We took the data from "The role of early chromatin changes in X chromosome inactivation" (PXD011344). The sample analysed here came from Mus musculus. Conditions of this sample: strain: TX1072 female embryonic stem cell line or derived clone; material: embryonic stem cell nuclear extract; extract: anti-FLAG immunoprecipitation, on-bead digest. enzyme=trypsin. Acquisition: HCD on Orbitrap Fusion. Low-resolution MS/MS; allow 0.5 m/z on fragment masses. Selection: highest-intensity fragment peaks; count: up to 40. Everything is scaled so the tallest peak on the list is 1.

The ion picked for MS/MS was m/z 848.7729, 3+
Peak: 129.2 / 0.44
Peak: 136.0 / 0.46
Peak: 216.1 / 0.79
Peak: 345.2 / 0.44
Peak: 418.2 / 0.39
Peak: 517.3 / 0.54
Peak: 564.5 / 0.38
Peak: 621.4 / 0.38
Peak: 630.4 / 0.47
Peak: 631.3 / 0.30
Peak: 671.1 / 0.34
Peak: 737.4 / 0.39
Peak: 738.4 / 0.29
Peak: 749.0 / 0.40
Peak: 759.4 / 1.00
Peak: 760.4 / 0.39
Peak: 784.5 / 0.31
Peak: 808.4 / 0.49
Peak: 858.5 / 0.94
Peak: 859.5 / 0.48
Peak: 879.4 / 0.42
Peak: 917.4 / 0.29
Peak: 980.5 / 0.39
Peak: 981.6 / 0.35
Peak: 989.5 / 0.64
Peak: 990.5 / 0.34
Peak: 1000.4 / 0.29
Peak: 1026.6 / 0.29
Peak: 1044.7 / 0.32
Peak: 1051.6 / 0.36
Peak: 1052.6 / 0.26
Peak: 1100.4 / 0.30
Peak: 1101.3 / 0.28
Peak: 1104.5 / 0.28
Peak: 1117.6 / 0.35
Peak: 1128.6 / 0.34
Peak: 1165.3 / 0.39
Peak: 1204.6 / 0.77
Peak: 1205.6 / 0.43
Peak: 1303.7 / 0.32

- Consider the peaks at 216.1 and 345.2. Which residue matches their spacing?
  gap=129.1; residue=glutamate (E); residue mass=129.0

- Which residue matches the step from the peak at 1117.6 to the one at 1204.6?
  gap=87.0; residue=serine (S); residue mass=87.0

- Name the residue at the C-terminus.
  Arginine, symbol R.

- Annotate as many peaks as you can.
  418.2 = y3 +ENR, 517.3 = y4 +V, 630.4 = y5 +L, 759.4 = y6 +E, 858.5 = y7 +V, 989.5 = y8 +M, 1117.6 = y9 +Q, 1204.6 = y10 +S, 1303.7 = y11 +V, 1165.3 = y20(2+), 216.1 = b2 +SQ, 345.2 = b3 +E, 1000.4 = b9, 621.4 = b11(2+) +QI, 671.1 = b12(2+) +V, 1128.6 = b10 or b20(2+), 760.4 = y6 13C, 859.5 = y7 13C, 990.5 = y8 13C, 1205.6 = y10 13C

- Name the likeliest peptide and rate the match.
  SQELGDEKIQIVSQMVELVENR (confidence 99%)

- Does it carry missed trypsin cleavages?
  1 in total, after K8.